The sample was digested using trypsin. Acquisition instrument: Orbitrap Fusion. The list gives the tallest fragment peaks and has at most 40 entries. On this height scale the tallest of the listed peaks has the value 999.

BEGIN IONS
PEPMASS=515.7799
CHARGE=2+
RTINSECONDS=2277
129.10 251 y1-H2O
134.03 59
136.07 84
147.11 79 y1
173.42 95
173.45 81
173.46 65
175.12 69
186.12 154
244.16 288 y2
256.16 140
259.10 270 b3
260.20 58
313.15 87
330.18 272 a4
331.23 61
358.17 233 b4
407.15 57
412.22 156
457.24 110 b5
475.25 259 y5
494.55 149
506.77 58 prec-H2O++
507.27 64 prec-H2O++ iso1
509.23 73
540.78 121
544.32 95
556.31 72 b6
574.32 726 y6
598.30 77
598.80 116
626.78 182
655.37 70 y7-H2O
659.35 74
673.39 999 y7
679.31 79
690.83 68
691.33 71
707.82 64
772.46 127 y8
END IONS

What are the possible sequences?
#1 GSNVVVSGSPK (confidence 99%)

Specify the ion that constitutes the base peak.
m/z 673.39, ion y7, the last 7 residues (VVSGSPK), charge 1+.